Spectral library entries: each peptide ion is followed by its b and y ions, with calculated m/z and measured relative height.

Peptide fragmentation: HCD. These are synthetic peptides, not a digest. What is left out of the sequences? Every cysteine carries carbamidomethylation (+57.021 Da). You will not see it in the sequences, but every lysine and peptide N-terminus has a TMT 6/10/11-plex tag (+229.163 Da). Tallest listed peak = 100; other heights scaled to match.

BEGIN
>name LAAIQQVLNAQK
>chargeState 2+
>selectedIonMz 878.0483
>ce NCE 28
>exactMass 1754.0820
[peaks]
• 343.254[63] b1
• 376.276[63] y1
• 414.291[57] b2
• 485.328[83] b3
• 504.334[40] y2
• 575.371[40] y3
• 598.413[100] b4
• 689.414[63] y4
• 726.471[51] b5
• 802.498[74] y5
• 854.530[51] b6
• 901.567[43] y6
• 953.598[57] b7
• 1029.625[40] y7
• 1066.682[34] b8
• 1157.684[63] y8
• 1180.725[17] b9
• 1251.762[17] b10
• 1270.768[26] y9
• 1341.805[23] y10
• 1379.821[14] b11
• 1412.842[29] y11
END

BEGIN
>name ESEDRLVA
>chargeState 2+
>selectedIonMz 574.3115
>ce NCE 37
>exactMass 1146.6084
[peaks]
• 189.123[16] y2
• 359.213[28] b1
• 423.711[100] b5²⁺
• 446.245[14] b2
• 458.309[59] y4
• 480.253[31] b6²⁺
• 529.788[41] b7²⁺
• 573.336[38] y5
• 575.287[59] b3
• 690.314[53] b4
• 702.378[4] y6
• 789.410[29] y7
END

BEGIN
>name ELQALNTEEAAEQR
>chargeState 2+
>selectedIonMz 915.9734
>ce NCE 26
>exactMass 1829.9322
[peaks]
• 175.119[52] y1
• 303.178[74] y2
• 359.213[100] b1
• 432.220[12] y3
• 472.297[75] b2
• 503.257[15] y4
• 574.294[60] y5
• 600.355[92] b3
• 671.393[70] b4
• 703.337[39] y6
• 784.477[67] b5
• 832.380[13] y7
• 898.520[40] b6
• 933.427[27] y8
• 999.567[18] b7
• 1047.470[55] y9
• 1128.610[33] b8
• 1160.554[44] y10
• 1231.591[59] y11
• 1257.652[37] b9
• 1328.690[20] b10
• 1359.650[45] y12
• 1399.727[15] b11
• 1472.734[42] y13
• 1528.769[33] b12
• 1656.828[16] b13
END

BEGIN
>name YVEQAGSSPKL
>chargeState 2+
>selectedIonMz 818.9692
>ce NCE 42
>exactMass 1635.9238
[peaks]
• 393.234[100] b1
• 489.360[5] y2
• 492.302[41] b2
• 586.413[82] y3
• 621.345[52] b3
• 673.445[19] y4
• 749.403[32] b4
• 760.477[8] y5
• 817.498[19] y6
• 820.440[17] b5
• 877.462[16] b6
• 888.535[15] y7
• 964.494[12] b7
• 1016.594[6] y8
• 1051.526[8] b8
• 1145.636[5] y9
END

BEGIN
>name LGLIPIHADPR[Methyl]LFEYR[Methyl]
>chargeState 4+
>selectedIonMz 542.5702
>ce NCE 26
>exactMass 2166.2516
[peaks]
• 352.198[2] y2
• 444.567[1] y10³⁺
• 487.323[4] b7²⁺
• 504.785[100] y7²⁺
• 513.360[5] b3
• 514.612[3] y12³⁺
• 522.842[1] b8²⁺
• 580.355[64] b9²⁺
• 597.817[2] y9²⁺
• 626.444[8] b4
• 666.346[4] y10²⁺
• 771.415[4] y12²⁺
• 836.581[3] b6
END

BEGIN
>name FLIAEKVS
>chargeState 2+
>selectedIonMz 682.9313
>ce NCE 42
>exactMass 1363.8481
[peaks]
• 377.239[100] b1
• 490.323[89] b2
• 562.376[26] y3
• 580.876[23] b6²⁺
• 603.407[51] b3
• 630.410[8] b7²⁺
• 674.444[30] b4
• 691.419[17] y4
• 762.456[32] y5
• 803.486[28] b5
• 875.540[17] y6
• 988.624[15] y7
END

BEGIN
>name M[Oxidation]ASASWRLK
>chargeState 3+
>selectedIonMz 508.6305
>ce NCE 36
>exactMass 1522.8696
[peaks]
• 245.184[3] y2²⁺
• 323.234[4] y3²⁺
• 376.276[71] y1
• 377.206[4] b1
• 416.274[14] y4²⁺
• 448.243[2] b2
• 459.790[6] y5²⁺
• 489.360[77] y2
• 495.308[23] y6²⁺
• 518.266[8] b7²⁺
• 535.275[4] b3
• 538.824[20] y7²⁺
• 574.343[100] y8²⁺
• 606.312[12] b4
• 693.344[16] b5
• 918.572[3] y5
END

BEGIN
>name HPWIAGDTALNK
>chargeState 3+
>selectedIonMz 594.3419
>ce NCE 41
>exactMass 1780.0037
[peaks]
• 325.684[68] b3²⁺
• 367.229[100] b1
• 376.276[59] y1
• 382.226[18] b4²⁺
• 417.745[15] b5²⁺
• 446.256[4] b6²⁺
• 464.282[10] b2
• 490.319[68] y2
• 503.769[7] b7²⁺
• 589.811[3] b9²⁺
• 603.403[43] y3
• 650.361[34] b3
• 674.440[20] y4
• 763.445[16] b4
• 775.488[8] y5
• 834.482[6] b5
• 891.504[3] b6
• 947.536[10] y7
• 1006.531[6] b7
• 1018.573[3] y8
END

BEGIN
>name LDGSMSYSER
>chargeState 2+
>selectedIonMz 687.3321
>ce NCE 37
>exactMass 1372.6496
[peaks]
• 175.119[100] y1
• 304.162[5] y2
• 343.254[22] b1
• 391.194[7] y3
• 458.281[50] b2
• 515.303[9] b3
• 554.257[6] y4
• 602.335[27] b4
• 641.289[9] y5
• 733.375[29] b5
• 772.329[5] y6
• 820.407[46] b6
• 859.361[6] y7
• 916.383[90] y8
• 983.471[15] b7
• 1031.410[30] y9
• 1070.503[15] b8
• 1199.545[24] b9
END